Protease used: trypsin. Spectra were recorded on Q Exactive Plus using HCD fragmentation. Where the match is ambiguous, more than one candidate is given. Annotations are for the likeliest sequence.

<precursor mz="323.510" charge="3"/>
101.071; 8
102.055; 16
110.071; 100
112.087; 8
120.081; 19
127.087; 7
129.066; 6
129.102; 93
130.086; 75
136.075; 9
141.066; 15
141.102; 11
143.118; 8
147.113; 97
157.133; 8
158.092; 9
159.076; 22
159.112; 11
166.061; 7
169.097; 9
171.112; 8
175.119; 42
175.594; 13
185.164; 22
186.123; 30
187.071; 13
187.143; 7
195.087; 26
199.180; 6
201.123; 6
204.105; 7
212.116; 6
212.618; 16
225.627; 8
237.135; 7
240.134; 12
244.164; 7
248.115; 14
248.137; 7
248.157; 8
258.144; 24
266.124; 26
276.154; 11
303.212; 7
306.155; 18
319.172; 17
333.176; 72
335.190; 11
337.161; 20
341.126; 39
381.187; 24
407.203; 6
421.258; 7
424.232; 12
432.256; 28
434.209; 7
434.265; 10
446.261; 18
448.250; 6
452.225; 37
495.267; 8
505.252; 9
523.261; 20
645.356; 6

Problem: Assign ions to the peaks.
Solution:
  101.071 int GA-CO
  102.055 immonium E
  110.071 immonium H
  129.066 int GA
  129.102 y1-H2O
  130.086 y1-NH3
  143.118 int LG-CO
  147.113 y1
  159.076 int GE-CO
  159.112 a2
  169.097 b2-H2O
  171.112 int LG
  187.071 int GE
  195.087 int HG
  237.135 int VH
  258.144 y2-H2O
  266.124 int HGA
  276.154 y2
  306.155 b3-H2O
  333.176 y3
  337.161 int HGAA
  381.187 b4
  424.232 a5
  446.261 y4
  452.225 b5
  495.267 a6
  505.252 b6-H2O
  523.261 b6
  645.356 y7

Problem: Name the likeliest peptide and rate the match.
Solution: SVHGAALGEK
Certainty: near certain
Could also be: none found

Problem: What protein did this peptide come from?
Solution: Transketolase-1, chloroplastic (TKL-1, Q8RWV0), residues 338 to 347 (shared; other genes: 5).

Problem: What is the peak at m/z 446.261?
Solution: m/z 446.261 is identified as y4, representing the last 4 residues (LGEK), charge 1+.

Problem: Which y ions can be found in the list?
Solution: y1, y2, y3, y4 and y7.

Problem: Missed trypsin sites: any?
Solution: No missed sites.